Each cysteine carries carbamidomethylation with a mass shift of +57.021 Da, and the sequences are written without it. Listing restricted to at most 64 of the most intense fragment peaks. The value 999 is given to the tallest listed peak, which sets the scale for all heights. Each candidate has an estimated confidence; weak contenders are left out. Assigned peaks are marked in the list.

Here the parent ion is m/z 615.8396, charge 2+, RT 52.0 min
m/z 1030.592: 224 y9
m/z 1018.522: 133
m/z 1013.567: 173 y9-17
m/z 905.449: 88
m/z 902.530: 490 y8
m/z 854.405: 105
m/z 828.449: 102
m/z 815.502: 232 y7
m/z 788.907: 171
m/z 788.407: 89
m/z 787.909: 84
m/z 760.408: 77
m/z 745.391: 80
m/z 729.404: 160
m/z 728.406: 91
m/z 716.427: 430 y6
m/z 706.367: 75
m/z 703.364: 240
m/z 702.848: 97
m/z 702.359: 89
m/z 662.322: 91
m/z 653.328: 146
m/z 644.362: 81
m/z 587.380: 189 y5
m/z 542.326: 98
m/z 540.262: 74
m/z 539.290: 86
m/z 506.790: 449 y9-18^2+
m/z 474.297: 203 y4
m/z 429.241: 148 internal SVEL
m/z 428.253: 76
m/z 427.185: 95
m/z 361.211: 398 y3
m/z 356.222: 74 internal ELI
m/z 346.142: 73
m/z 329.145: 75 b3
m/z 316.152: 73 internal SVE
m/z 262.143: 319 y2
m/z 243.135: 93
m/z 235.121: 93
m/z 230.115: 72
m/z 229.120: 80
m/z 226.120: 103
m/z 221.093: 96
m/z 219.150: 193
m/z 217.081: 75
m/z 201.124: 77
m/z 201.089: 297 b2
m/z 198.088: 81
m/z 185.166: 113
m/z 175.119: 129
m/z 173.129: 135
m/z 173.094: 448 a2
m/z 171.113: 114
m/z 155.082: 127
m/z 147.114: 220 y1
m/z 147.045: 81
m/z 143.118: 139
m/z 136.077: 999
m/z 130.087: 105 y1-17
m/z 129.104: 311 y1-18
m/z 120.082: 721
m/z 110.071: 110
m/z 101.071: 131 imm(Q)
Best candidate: AEQSVELIVDK [almost certain]
Mods: none | Molecular formula: C53H91N13O20 | Precursor mass error: +11.6 ppm | Bonds covered: 9 of 10 | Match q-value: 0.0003 | Residues the ladder does not order: A1-E2

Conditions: The peptides result from digestion with trypsin. Instrument: Orbitrap Fusion Lumos, HCD.